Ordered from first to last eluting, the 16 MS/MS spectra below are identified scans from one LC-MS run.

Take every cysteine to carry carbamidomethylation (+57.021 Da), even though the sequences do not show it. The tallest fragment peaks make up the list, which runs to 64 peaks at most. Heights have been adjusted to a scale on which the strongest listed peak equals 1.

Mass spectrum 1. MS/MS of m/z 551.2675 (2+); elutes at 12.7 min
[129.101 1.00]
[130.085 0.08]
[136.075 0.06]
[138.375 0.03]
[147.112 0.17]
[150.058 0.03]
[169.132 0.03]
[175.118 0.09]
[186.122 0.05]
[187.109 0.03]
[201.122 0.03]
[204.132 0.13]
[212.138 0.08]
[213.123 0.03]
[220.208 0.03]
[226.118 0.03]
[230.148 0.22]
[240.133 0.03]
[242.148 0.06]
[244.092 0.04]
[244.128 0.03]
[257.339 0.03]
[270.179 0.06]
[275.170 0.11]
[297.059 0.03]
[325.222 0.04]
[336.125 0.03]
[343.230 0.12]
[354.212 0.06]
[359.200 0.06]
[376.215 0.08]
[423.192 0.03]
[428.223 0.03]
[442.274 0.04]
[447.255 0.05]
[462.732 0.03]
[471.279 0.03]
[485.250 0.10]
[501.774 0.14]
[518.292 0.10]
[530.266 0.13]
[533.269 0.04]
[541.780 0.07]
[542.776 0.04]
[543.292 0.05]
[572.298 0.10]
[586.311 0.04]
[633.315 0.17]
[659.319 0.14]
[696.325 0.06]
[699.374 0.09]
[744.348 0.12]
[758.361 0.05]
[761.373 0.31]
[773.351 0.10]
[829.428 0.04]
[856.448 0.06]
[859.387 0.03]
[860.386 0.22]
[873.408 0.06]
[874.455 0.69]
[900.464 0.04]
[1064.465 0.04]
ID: AGISNEGNPSR, probability 0.90
Peak assignments:
y1: 175.118
b3: 242.148
y3: 359.200
y5: 530.266
y6: 659.319
y7: 773.351
y8: 860.386

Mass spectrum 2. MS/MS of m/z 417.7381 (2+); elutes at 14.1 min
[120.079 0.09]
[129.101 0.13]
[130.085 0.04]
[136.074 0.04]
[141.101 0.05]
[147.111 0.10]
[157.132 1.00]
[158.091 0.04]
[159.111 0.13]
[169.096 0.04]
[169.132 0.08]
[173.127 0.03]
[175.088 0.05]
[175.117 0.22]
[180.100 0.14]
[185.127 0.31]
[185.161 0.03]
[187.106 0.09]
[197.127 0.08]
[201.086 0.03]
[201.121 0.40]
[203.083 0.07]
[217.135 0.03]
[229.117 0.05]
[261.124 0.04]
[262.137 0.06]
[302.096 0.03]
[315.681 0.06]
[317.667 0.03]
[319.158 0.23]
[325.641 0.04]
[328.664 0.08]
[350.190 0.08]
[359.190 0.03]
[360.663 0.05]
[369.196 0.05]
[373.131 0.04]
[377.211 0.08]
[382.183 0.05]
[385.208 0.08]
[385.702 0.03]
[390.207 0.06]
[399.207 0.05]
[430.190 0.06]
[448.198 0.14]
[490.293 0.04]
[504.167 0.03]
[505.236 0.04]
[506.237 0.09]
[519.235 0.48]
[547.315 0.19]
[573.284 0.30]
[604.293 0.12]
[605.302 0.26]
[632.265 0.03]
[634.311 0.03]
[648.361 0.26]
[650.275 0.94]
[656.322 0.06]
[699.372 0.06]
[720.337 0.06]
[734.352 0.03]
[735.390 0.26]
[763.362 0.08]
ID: VSTGLTTR, probability 0.99
Peak assignments:
y1-NH3: 158.091
a2: 159.111
b2-H2O: 169.096
y1: 175.117
b2: 187.106
y6-H2O++: 315.681
y3: 377.211
y4: 490.293
y5: 547.315
y6: 648.361
y7: 735.390

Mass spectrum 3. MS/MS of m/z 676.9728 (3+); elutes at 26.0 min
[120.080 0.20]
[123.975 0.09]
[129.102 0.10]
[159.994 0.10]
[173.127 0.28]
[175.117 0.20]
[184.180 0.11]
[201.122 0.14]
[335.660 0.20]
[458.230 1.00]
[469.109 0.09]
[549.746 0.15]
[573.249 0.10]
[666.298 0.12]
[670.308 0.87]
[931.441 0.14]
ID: TVDHMKDEAANFPDPADR, probability 0.90
Peak assignments:
immonium F: 120.080
a2: 173.127
y1: 175.117
b2: 201.122
y6++: 335.660
y4: 458.230
b10++: 549.746
y5: 573.249
y6: 670.308

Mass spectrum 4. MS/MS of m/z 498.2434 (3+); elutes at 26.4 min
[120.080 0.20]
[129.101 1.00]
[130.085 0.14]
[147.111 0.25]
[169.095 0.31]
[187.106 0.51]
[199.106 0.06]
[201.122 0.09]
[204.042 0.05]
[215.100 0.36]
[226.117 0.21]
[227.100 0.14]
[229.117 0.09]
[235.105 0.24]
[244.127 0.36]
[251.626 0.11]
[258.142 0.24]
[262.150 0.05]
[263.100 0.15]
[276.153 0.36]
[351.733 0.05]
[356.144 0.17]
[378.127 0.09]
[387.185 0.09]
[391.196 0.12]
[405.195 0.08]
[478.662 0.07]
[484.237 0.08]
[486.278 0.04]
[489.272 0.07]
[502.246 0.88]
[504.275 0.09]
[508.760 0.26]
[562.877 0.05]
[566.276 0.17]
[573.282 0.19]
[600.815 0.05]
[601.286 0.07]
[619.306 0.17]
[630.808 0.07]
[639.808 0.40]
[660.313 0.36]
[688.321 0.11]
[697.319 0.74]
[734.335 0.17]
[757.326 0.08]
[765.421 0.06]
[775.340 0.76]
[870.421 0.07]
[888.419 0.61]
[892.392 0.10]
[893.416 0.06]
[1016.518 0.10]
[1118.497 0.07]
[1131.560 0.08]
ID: VDFDKIDSAPEEK, probability 0.99
Peak assignments:
immonium F: 120.080
y1-H2O: 129.101
y1-NH3: 130.085
y1: 147.111
internal AP: 169.095
a2: 187.106
internal PE-CO: 199.106
internal ID-CO: 201.122
b2: 215.100
internal PE: 227.100
internal ID: 229.117
internal DF-CO: 235.105
internal DK: 244.127
y4++: 251.626
y2-H2O: 258.142
internal DF: 263.100
y2: 276.153
internal PEE: 356.144
internal DFD: 378.127
y3-H2O: 387.185
internal FDK: 391.196
y3: 405.195
y4-H2O: 484.237
y4: 502.246
internal FDKI: 504.275
y9++: 508.760
y10++: 566.276
y5: 573.282
y11-H2O++: 630.808
y11++: 639.808
y6: 660.313
y12-H2O++: 688.321
y12++: 697.319
y7-H2O: 757.326
y7: 775.340
y8-H2O: 870.421
y8: 888.419
y9: 1016.518

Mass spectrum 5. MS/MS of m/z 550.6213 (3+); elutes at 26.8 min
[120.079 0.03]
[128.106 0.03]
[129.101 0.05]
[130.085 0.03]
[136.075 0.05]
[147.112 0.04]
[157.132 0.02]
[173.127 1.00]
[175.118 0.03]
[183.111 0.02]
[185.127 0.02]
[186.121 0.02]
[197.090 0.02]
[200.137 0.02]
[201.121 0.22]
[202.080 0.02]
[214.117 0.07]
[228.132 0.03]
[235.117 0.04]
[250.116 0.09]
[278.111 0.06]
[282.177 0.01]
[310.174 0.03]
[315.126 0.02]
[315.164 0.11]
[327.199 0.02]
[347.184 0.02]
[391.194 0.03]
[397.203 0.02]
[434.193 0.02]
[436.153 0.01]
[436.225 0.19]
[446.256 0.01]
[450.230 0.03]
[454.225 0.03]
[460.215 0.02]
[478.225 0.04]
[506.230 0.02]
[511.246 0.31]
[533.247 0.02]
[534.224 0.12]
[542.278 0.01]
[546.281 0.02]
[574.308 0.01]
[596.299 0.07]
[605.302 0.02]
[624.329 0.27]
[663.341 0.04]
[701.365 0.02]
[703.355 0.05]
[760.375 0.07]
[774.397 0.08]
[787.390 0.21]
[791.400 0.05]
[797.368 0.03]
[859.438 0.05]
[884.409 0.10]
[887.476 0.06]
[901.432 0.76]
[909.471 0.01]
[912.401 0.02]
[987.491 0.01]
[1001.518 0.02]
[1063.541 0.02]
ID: HPSEVLQVGQEVEAK, probability 0.90
Peak assignments:
y1-H2O: 129.101
y1-NH3: 130.085
y1: 147.112
y2-H2O: 200.137
y2-NH3: 201.121
b2: 235.117
y4: 446.256
y10-NH3++: 542.278
b6: 663.341
y6: 703.355
y7: 760.375
b7: 791.400
y8: 859.438

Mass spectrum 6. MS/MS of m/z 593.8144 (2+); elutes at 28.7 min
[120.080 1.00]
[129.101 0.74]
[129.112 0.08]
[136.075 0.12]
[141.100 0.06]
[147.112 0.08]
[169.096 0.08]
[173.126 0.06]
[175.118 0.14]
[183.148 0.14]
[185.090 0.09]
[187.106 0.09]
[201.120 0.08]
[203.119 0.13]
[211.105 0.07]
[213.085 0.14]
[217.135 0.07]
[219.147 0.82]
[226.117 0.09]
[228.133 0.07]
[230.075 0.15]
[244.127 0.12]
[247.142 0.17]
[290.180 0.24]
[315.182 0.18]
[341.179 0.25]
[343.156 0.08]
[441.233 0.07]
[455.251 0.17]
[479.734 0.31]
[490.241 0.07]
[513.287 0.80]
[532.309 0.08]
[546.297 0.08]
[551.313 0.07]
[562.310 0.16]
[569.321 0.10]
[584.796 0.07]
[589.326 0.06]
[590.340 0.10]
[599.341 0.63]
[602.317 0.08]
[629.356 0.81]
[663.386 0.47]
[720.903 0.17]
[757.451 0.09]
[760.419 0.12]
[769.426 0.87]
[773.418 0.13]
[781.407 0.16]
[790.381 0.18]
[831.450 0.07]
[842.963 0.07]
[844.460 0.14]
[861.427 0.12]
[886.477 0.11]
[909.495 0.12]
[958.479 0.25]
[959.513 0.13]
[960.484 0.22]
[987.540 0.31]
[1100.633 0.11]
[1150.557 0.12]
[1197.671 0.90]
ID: NDLANLGNTVR, probability 0.90
Peak assignments:
immonium R: 129.112
y1: 175.118
b2: 230.075
b3: 343.156
y5: 546.297
parent-H2O++: 584.796
y7: 773.418
y8: 844.460

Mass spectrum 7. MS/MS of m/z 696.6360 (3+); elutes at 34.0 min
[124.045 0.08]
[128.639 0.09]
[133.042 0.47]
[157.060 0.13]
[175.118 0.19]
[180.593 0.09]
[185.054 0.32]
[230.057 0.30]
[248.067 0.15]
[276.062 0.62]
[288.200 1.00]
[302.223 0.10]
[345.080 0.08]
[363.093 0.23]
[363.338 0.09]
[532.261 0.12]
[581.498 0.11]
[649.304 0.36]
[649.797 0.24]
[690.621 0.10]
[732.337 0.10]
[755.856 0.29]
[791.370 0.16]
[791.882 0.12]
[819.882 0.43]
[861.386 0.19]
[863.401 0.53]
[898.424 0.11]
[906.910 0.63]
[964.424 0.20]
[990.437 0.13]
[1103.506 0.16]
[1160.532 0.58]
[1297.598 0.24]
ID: CDSSGAGGVHGLEEEAEDIR, probability 0.99
Peak assignments:
a1: 133.042
y1: 175.118
a2: 248.067
b2: 276.062
y2: 288.200
b3-H2O: 345.080
b3: 363.093
y4: 532.261
y11++: 649.304
parent-H2O+++: 690.621
y6: 732.337
y14++: 755.856
y15++: 791.370
y16++: 819.882
y7: 861.386
y17++: 863.401
y18++: 906.910
y19++: 964.424
y8: 990.437
y9: 1103.506
y10: 1160.532
y11: 1297.598

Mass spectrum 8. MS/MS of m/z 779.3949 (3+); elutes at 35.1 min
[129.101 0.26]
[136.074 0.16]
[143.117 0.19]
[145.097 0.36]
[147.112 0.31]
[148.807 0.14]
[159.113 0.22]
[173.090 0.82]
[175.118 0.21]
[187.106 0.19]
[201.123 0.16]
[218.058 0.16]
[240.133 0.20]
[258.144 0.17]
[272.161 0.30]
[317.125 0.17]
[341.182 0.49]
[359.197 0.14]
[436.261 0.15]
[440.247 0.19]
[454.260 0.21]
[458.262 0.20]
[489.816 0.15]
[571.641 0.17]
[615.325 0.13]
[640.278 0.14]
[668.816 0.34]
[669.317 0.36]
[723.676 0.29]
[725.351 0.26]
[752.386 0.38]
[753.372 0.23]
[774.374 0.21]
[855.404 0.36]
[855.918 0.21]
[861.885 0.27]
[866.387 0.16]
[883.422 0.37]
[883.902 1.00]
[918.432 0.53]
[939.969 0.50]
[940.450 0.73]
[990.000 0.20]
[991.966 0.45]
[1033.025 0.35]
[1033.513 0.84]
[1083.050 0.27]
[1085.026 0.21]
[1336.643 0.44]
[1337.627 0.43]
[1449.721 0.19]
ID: TAVSVLGCVLPEKDDHNTPGAR, probability 0.90
Peak assignments:
a2: 145.097
b2: 173.090
y1: 175.118
internal AVS-H2O: 240.133
internal AVS: 258.144
b3: 272.161
b4-H2O: 341.182
b4: 359.197
b5-H2O: 440.247
b5: 458.262
y6: 615.325
y12++: 668.816
y12++ iso1: 669.317
y13++: 725.351
y7: 752.386
y16++: 883.422
y17++: 939.969
y19++: 1033.025
y12: 1336.643
y13: 1449.721

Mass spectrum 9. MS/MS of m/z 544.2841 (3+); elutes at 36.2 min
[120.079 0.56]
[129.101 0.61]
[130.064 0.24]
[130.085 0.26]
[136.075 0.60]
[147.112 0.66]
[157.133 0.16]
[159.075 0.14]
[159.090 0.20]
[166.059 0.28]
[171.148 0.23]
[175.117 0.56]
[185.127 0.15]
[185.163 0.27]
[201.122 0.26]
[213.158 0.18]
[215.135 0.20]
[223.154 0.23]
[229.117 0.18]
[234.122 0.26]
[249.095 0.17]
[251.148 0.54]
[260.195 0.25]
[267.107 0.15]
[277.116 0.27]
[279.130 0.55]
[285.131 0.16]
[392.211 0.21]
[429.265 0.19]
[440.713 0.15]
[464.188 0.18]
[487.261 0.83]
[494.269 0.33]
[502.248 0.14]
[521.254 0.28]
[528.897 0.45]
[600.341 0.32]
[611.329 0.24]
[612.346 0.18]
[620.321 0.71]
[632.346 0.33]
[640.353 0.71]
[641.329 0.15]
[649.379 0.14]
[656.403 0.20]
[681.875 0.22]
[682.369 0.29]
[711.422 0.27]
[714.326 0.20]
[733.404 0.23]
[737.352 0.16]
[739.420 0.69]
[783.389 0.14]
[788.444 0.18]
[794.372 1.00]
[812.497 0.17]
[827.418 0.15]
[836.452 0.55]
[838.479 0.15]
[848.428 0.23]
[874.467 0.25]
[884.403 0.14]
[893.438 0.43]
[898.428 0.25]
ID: FHGVGLATDIVESSAK, probability 0.99
Peak assignments:
immonium F: 120.079
y1-H2O: 129.101
y1-NH3: 130.085
y1: 147.112
y2-NH3: 201.122
b2: 285.131
y4: 392.211
b9-H2O++: 440.713
y10-NH3++: 502.248
y5: 521.254
b6: 611.329
y6: 620.321
b7: 682.369
y7: 733.404
y8: 848.428
b9: 898.428

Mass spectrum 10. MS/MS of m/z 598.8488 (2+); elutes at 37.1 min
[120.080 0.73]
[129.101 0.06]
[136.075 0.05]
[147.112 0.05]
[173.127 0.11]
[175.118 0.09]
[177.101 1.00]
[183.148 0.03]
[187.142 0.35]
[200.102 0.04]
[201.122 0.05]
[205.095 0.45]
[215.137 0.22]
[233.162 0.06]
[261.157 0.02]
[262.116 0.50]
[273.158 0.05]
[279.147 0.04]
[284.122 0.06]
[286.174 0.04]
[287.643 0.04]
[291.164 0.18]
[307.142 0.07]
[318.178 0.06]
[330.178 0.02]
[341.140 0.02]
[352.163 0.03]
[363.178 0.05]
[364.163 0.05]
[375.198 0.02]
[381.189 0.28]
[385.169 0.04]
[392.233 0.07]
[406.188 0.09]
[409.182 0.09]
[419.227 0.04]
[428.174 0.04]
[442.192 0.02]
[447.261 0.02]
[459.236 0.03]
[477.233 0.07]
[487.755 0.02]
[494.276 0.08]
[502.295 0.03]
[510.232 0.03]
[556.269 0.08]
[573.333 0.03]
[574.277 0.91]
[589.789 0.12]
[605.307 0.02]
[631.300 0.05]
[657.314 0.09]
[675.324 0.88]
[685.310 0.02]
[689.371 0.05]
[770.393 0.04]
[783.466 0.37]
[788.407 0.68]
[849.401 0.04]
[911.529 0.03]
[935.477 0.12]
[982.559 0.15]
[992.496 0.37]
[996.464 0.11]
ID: TIAQPLAVIDR, probability 0.90
Peak assignments:
y1: 175.118
a2: 187.142
b2: 215.137
b3: 286.174
y7++: 392.233
y8-H2O++: 447.261
y4: 502.295
y5: 573.333
y7: 783.466
y8: 911.529
y9: 982.559

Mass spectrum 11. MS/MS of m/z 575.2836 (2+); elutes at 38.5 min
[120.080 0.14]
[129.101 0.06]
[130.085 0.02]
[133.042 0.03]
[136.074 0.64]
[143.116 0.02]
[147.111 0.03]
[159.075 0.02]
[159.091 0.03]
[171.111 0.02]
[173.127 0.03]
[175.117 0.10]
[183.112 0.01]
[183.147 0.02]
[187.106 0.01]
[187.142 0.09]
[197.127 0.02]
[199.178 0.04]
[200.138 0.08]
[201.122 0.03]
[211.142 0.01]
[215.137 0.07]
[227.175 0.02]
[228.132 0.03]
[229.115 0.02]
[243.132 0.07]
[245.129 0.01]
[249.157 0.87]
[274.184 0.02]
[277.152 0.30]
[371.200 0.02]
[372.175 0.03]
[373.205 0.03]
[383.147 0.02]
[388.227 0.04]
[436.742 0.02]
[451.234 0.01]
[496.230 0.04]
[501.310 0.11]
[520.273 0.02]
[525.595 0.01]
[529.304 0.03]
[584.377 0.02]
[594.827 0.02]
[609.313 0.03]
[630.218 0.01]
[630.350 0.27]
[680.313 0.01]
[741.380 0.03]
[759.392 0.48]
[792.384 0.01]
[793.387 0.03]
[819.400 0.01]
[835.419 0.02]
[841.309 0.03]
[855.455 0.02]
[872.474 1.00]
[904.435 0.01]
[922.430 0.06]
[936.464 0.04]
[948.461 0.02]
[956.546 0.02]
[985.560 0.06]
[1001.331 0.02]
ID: NLELCFPEK, probability 0.90
Peak assignments:
immonium F: 120.080
y1-H2O: 129.101
y1-NH3: 130.085
immonium C(cam): 133.042
y1: 147.111
a2: 200.138
b2: 228.132
y3: 373.205
y4: 520.273
y6: 793.387
y7: 922.430

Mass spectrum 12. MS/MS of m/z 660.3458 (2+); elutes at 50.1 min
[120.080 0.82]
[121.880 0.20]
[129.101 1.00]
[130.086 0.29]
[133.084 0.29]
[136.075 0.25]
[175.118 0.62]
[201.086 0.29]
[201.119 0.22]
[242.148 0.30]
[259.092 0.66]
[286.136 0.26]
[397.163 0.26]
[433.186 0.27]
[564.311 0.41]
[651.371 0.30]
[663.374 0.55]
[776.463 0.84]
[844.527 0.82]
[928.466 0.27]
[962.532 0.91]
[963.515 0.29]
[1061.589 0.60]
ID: EEVGELVEFLR, probability 0.99
Peak assignments:
immonium F: 120.080
y1: 175.118
b2: 259.092
internal EVG: 286.136
b4-H2O: 397.163
y4: 564.311
y5: 663.374
y6: 776.463
y8: 962.532
y9: 1061.589

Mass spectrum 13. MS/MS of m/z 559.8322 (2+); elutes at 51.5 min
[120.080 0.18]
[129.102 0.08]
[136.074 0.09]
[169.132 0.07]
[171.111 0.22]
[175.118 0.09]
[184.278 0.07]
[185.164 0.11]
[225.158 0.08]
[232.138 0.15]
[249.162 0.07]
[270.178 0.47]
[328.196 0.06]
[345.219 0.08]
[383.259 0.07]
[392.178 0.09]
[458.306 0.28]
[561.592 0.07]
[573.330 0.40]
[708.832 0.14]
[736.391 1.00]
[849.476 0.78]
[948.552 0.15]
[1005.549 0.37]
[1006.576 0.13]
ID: LGVLYDLLGR, probability 0.99
Peak assignments:
immonium Y: 136.074
b2: 171.111
y1: 175.118
y2: 232.138
b3: 270.178
y3-NH3: 328.196
y3: 345.219
b4: 383.259
internal LYD: 392.178
y4: 458.306
y5: 573.330
y6: 736.391
y7: 849.476
y8: 948.552
y9: 1005.549

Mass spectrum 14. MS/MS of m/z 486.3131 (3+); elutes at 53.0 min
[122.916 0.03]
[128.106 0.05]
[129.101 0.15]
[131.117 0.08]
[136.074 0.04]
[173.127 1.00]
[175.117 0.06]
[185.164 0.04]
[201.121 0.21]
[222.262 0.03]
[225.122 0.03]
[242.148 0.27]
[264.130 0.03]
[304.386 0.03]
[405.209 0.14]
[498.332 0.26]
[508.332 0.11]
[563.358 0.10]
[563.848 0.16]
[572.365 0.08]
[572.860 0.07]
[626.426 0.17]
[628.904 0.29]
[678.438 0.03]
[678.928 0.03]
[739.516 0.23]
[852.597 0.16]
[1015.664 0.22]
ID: TVLQYLLKPILR, probability 0.99
Peak assignments:
immonium Y: 136.074
a2: 173.127
y1: 175.117
b2: 201.121
internal LQ: 242.148
internal LQY: 405.209
y4: 498.332
y8++: 508.332
y9-NH3++: 563.848
y9++: 572.365
y5: 626.426
y10++: 628.904
y11++: 678.438
y6: 739.516
y7: 852.597
y8: 1015.664

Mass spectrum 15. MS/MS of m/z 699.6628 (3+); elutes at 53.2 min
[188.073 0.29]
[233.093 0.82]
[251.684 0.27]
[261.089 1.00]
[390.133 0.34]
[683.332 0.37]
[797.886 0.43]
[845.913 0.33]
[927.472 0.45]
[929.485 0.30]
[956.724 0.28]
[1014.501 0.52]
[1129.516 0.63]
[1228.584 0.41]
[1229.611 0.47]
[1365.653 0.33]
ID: MEELSAAHVDSPFDFVFR, probability 0.90
Peak assignments:
a2: 233.093
b2: 261.089
b3: 390.133
y11++: 683.332
y14++: 797.886
y15-NH3++: 845.913
y7: 927.472
y8: 1014.501
y9: 1129.516
y10: 1228.584
y11: 1365.653

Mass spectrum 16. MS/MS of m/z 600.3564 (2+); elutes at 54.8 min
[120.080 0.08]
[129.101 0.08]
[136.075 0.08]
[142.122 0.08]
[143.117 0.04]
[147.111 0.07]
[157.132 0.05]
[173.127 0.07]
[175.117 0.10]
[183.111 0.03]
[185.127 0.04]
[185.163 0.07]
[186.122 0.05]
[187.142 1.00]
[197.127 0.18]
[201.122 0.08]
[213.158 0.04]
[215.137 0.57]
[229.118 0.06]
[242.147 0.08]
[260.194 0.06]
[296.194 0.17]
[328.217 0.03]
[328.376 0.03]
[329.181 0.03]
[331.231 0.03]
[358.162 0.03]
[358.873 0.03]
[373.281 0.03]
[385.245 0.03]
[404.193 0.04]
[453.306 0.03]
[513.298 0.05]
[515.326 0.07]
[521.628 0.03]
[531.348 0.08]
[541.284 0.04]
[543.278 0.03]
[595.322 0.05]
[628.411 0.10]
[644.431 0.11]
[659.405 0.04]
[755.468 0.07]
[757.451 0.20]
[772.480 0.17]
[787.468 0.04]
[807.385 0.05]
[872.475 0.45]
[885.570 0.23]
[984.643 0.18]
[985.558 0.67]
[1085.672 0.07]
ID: TLLDELNLLR, probability 0.90
Peak assignments:
y1: 175.117
a2: 187.142
b2-H2O: 197.127
internal LD-CO: 201.122
b2: 215.137
internal LD: 229.118
b3: 328.217
y4: 515.326
y5: 628.411
y6: 757.451
y7: 872.475
y8: 985.558
Probably mixed in: ITVLQLSALLK, charge 2, m/z 599.89; its peaks: y1 147.111, y2 260.194, y5 531.348, y6 644.431, y7 772.480, y8 885.570, y9 984.643

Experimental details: Proteins were subjected to digestion with trypsin. Acquired on Orbitrap Exploris 480 with HCD.